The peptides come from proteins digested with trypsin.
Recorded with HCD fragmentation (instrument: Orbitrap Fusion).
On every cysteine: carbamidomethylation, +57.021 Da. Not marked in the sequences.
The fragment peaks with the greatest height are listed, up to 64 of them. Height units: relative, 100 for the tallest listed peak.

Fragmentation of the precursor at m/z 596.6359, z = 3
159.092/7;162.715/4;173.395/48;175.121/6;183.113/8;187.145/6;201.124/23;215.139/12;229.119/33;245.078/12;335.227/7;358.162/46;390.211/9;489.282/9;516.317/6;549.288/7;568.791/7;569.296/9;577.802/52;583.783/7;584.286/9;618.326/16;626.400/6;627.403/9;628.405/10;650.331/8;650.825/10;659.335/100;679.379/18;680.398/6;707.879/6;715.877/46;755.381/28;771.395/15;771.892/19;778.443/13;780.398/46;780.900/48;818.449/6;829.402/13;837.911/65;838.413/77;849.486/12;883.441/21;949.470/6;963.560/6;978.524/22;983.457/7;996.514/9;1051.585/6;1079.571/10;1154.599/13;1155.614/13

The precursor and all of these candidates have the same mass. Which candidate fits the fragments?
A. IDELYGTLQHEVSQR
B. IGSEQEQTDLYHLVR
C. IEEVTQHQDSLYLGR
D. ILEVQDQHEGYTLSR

The answer is A, IDELYGTLQHEVSQR. Matched b and y ions stand at 16 for A, 2 for B, 3 for C and 2 for D.

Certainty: 99%
Annotated peaks: y1 +R 175.121, y3 +SQ 390.211, y4 +V 489.282, y5 +E 618.326, y6 +H 755.381, y7 +Q 883.441, y8 +L 996.514, y9^2+ +T 549.288, y10 +G 1154.599, y10^2+ 577.802, y11^2+ +Y 659.335, y12^2+ +L 715.877, y13^2+ +E 780.398, y14^2+ +D 837.911, b2 +ID 229.119, b3 +E 358.162, y8-H2O 978.524, y9-H2O 1079.571, y10-H2O^2+ 568.791, y10-NH3^2+ 569.296, y11-H2O^2+ 650.331, y11-NH3^2+ 650.825, y13-H2O^2+ 771.395, y13-NH3^2+ 771.892, y14-NH3^2+ 829.402, a2 201.124, internal TL-CO 187.145, internal TL 215.139, internal DE 245.078, y13^2+ isotope 780.900, y14^2+ isotope 838.413